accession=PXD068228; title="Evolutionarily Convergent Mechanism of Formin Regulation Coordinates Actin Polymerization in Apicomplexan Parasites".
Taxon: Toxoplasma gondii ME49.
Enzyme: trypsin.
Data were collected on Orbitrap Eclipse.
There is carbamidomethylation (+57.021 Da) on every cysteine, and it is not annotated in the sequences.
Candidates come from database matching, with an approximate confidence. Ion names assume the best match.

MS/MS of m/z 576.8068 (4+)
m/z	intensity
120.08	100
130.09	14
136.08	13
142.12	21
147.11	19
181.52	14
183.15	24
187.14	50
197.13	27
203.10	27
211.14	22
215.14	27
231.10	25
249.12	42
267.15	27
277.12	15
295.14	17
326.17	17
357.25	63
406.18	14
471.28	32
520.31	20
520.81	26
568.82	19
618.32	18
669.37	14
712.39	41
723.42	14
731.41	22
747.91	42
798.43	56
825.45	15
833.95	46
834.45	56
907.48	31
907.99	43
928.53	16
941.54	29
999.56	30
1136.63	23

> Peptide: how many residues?
The peptide is 21 residues long.

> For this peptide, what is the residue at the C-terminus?
It is lysine (K).

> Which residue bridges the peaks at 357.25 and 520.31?
The observed gap, 163.06, agrees with the residue mass of tyrosine (Y), 163.06.

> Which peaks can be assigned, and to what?
y1 +K (147.11) | y3 +PI (357.25) | y4 +Y (520.31) | y8 (928.53) | y9 +A (999.56) | y10 +H (1136.63) | y10++ (568.82) | y13++ +SSL (712.39) | y14++ +A (747.91) | y15++ +T (798.43) | y16++ +A (833.95) | y17++ +F (907.48) | b2 +LT (215.14) | y1-NH3 (130.09) | b2-H2O (197.13) | b3-H2O (326.17) | a2 (187.14) | internal-PI-CO (183.15) | internal-TE-CO (203.10) | internal-PI (211.14) | internal-TE (231.10) | internal-EF-CO (249.12) | internal-FF-CO (267.15) | internal-EF (277.12) | internal-FF (295.14) | immonium F (120.08) | immonium Y (136.08) | y16++ isotope (834.45) | y17++ isotope (907.99)

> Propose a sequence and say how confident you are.
LTEFFATASSLHATHGLYPIK
Conf.: 99%

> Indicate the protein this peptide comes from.
Peptidase c13 family protein (TGME49_252440, A0A125YT52), residues 365 to 385.